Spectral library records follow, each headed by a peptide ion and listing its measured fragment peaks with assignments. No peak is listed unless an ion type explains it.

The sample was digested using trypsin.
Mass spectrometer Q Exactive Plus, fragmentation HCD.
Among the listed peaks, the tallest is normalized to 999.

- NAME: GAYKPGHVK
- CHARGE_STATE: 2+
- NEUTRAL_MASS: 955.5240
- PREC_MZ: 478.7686
129.103|999 y1-H2O
537.315|511 y5
136.076|436 imm(Y)
84.081|323 imm(K-NH3)
147.113|262 y1
72.082|176 imm(V)
110.072|159 imm(H)
391.209|142 internal PGHV
101.072|140 a2
130.087|136 y1-NH3
70.066|111 imm(P)
292.139|110 internal PGH
129.066|92 b2
711.362|92 b7
246.181|85 y2
665.412|78 y6
356.183|78 b7++
828.467|45 y7
383.240|43 y3
Confidence: very high, 99%

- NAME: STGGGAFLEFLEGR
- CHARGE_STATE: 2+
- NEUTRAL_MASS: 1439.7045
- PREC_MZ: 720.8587
120.080|999 imm(F)
1010.525|595 y8
863.458|566 y7
750.373|530 y6
175.118|360 y1
621.332|356 y5
1252.625|331 y12
232.139|271 y2
215.138|199 internal LE-CO
161.091|176 a2
1081.561|160 y9
189.086|159 b2
1138.583|155 y10
102.055|153 imm(E)
228.098|140 b3-H2O
361.181|137 y3
171.075|133 b2-H2O
261.158|132 internal FL
1195.604|129 y11
243.133|112 internal LE
474.266|107 y4
243.108|91 internal GGGA
233.163|88 internal FL-CO
Confidence: very high, 99%